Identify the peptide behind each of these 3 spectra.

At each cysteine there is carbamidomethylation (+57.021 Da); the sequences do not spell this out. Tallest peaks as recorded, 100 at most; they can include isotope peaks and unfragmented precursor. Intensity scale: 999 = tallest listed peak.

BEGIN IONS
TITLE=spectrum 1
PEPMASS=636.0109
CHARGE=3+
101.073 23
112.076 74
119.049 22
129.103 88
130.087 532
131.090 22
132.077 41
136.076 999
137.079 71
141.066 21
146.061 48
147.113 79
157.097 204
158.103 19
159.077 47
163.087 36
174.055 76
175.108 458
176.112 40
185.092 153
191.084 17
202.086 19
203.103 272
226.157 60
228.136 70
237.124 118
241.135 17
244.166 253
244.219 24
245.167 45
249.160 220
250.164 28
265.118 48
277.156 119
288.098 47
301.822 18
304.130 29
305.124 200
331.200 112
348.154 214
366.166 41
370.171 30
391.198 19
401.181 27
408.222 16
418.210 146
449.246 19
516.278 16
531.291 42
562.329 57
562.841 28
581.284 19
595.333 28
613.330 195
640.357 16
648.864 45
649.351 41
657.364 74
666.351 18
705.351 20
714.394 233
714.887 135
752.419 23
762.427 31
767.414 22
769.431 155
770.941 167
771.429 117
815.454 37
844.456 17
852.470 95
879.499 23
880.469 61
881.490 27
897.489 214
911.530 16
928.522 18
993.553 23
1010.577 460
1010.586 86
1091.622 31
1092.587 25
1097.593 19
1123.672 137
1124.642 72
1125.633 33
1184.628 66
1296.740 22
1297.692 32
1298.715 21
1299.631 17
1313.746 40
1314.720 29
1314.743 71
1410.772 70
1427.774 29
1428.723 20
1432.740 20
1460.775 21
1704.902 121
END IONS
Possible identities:
- TTYLLFLHDPSMVLQK, probability 90%
Elemental formula: C89H140N20O24S
Theoretical neutral mass: 1905.0070 Da
Precursor error: +2.0 ppm
Protein match: RCG36221 (rCG_36221, A6IQ58)
Location: 29-44
Species: Rattus norvegicus
Neutral mass: 1905.011 Da
Explained peaks:
m/z 129.10: y1-H2O
m/z 130.09: y1-NH3
m/z 131.09: y1-NH3 13C
m/z 136.08: Imm-Y
m/z 137.08: Imm-Y 13C
m/z 147.11: y1
m/z 175.11: a2
m/z 176.11: a2 13C
m/z 185.09: b2-H2O
m/z 203.10: b2
m/z 237.12: internal TY-CO
m/z 244.17: y4 2+
m/z 249.16: internal YL-CO
m/z 250.16: internal YL-CO 13C
m/z 265.12: internal TY
m/z 277.16: internal YL
m/z 348.15: b3-H2O
m/z 366.17: b3
m/z 714.39: y12 2+
m/z 762.43: y13-NH3 2+
m/z 770.94: y13 2+
m/z 852.47: y14 2+
m/z 880.47: b15 2+
m/z 1427.77: y12

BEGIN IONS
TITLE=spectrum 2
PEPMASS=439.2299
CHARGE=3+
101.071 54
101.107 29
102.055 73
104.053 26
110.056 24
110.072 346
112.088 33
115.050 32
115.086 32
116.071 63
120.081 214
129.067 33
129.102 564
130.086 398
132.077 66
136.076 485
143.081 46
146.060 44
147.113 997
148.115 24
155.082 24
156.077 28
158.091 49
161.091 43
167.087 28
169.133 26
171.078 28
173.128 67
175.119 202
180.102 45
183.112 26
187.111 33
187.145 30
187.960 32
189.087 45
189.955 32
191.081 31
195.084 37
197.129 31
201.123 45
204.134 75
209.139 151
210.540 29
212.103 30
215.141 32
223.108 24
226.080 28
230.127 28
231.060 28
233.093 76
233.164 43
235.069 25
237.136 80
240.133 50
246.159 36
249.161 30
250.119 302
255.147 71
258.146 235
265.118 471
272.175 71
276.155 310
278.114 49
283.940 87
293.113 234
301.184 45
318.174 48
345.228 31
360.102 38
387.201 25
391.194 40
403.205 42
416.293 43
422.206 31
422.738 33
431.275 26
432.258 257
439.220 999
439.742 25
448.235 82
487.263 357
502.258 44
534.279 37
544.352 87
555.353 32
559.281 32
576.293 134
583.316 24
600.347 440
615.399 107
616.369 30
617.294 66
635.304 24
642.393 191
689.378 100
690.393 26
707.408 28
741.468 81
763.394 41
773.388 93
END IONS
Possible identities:
- NQATGHYILNGK, probability 98%
Elemental formula: C57H90N18O18
Theoretical neutral mass: 1314.6680 Da
Precursor error: -0.1 ppm
Neutral mass: 1314.668 Da
Explained peaks:
m/z 101.07: Imm-Q
m/z 101.11: Imm-K
m/z 110.07: Imm-H
m/z 129.10: y1-H2O
m/z 130.09: y1-NH3
m/z 136.08: Imm-Y
m/z 147.11: y1
m/z 148.12: y1 13C
m/z 187.11: y2-NH3
m/z 204.13: y2
m/z 226.08: b2-NH3
m/z 318.17: y3
m/z 422.74: y7 2+
m/z 707.41: y6

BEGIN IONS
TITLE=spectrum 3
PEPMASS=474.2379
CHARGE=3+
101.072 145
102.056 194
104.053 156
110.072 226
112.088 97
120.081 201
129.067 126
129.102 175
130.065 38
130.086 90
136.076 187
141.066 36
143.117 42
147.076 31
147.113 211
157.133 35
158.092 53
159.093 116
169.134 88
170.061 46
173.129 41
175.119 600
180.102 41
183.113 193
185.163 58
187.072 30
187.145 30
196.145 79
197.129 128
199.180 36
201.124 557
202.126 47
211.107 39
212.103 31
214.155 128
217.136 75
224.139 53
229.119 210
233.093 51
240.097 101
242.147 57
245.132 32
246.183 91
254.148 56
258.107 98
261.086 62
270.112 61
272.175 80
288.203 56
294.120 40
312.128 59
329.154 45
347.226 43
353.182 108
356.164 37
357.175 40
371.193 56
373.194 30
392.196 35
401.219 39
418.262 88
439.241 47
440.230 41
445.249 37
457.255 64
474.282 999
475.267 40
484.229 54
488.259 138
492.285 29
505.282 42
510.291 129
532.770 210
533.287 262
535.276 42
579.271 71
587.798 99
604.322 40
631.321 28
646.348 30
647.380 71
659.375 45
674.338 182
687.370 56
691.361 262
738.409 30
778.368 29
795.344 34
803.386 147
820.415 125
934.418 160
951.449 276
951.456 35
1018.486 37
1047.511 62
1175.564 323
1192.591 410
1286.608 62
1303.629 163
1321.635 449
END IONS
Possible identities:
- VEQLMEWSSRR, probability 99%
Elemental formula: C60H97N19O19S
Theoretical neutral mass: 1419.6929 Da
Precursor error: -0.7 ppm
Protein match: Tumor suppressor candidate 3 (Tusc3, A0A0G2KAE2)
Location: 53-63
Species: Rattus norvegicus
Neutral mass: 1419.692 Da
Explained peaks:
m/z 101.07: Imm-Q
m/z 102.06: Imm-E
m/z 104.05: Imm-M
m/z 112.09: Imm-R-NH3
m/z 158.09: y1-NH3
m/z 159.09: Imm-W
m/z 175.12: y1
m/z 201.12: a2
m/z 202.13: a2 13C
m/z 211.11: b2-H2O
m/z 217.14: internal LM-CO
m/z 229.12: b2
m/z 240.10: internal EQ-H2O
m/z 245.13: internal LM
m/z 258.11: internal EQ
m/z 353.18: internal EQL-H2O
m/z 357.18: b3
m/z 371.19: internal EQL
m/z 373.19: internal QLM
m/z 488.26: y4-NH3
m/z 505.28: y4
m/z 532.77: y8 2+
m/z 587.80: y9-H2O 2+
m/z 674.34: y5-NH3
m/z 691.36: y5
m/z 803.39: y6-NH3
m/z 934.42: y7-NH3
m/z 951.45: y7
m/z 1047.51: y8-NH3
m/z 1175.56: y9-NH3
m/z 1192.59: y9
m/z 1303.63: y10-H2O
m/z 1321.64: y10

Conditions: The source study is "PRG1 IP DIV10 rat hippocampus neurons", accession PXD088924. The sample was sourced from Rattus norvegicus. Digestion: trypsin. MS used: Q Exactive HF-X. Fragments with a clear isotope pattern were recalculated as singly charged ions.